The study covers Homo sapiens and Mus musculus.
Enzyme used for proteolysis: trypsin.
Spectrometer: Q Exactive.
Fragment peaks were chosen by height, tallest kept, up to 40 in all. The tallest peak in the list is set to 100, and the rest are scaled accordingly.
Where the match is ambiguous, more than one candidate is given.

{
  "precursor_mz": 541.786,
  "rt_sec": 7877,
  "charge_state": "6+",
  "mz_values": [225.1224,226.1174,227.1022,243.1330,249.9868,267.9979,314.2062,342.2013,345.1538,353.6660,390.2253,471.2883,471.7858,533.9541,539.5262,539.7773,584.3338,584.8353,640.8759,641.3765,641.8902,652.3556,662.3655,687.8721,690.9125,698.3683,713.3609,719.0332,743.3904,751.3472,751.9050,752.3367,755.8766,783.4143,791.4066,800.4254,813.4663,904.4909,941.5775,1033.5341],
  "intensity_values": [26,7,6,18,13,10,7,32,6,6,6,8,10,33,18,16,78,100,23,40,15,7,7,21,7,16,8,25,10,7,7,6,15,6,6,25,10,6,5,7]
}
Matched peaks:
- y5+, 662.3655
- y6+ +E, 791.4066
- y7+ +L, 904.4909
- y8+ +E, 1033.5341
- y11++ +AAK, 652.3556
- y12++ +A, 687.8721
- y13++ +Q, 751.9050
- y14++ +P, 800.4254
- y14+++, 533.9541
- y19+++, 719.0332
- b7+, 751.3472
- y13-NH3++, 743.3904
Proposed sequence: INHSNNAIVKPPEMTPQAAAKELEEVMKR [0.90]
Modified residues: none | Explained intensity: 24% | Measured neutral mass: 3244.672 Da | Stretches of unproven order: I1-A7, I8-K10, P11-T15, A19-K21, E25-R29